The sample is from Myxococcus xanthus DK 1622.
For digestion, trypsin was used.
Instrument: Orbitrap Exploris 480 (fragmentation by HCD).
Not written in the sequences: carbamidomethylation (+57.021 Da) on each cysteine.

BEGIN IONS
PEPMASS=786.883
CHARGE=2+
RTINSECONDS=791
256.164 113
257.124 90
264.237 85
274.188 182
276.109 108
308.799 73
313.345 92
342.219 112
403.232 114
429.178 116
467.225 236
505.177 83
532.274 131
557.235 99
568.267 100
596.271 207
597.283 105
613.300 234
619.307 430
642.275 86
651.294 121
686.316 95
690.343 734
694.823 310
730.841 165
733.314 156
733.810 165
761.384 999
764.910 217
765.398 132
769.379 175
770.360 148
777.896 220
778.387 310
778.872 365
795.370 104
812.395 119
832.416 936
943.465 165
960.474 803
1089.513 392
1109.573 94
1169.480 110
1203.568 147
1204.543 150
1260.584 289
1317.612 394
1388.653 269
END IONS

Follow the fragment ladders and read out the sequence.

The precursor has m/z 786.883 and charge 2+, which gives a neutral mass of 1571.751 Da.

The y series goes from the C-terminus, and its starting value is water plus a proton (19.018):
y2 274.188: +255.170 = a gap that may be R + V (this step gives no order)
y3 403.232: +129.044 = possibly E
y4 532.274: +129.042 = E
y5 619.307: +87.033 = S
y6 690.343: +71.036 = A
y7 761.384: +71.041 = A
y8 832.416: +71.032 = A
y9 960.474: +128.058 = Q
y10 1089.513: +129.039 = E
y11 1203.568: +114.055 = N
y12 1260.584: +57.016 = G
y13 1317.612: +57.028 = G
y14 1388.653: +71.041 = A
Whole peptide (MH+) minus the last y ion: 184.11 = a gap that may be A + L/I (this step gives no order)

The b series is read from the N-terminus and starts from a proton (1.007):
b? 256.164: +255.157 = a gap that may be R + V (this step gives no order)
b? 613.300: +357.136 = a gap (residues unknown)
b? 812.395: +199.095 = a gap that may be A + Q (this step gives no order)

That gives [gap 184.11]AGGNEQAAASE[gap 129.044][gap 255.170]; these steps do not settle the rest.

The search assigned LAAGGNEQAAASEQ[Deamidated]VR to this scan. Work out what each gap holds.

184.11 = LA (calculated 184.121)
129.044 = Q[Deamidated] (calculated 129.043)
255.170 = VR (calculated 255.170)
Total: 1571.754 Da calculated, 1571.751 Da from the precursor.

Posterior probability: 0.98
Annotated peaks: 274.19 y2, 403.23 y3, 532.27 y4, 619.31 y5, 690.34 y6, 761.38 y7, 832.42 y8, 960.47 y9, 1089.51 y10, 1203.57 y11, 1260.58 y12, 1317.61 y13, 1388.65 y14, 694.82 y14 2+, 256.16 b3, 613.30 b7, 812.40 b9, 943.47 y9-NH3, 686.32 y14-NH3 2+, 467.23 b6-NH3, 596.27 b7-NH3, 795.37 b9-NH3, 257.12 internal AAGG, 429.18 internal GNEQ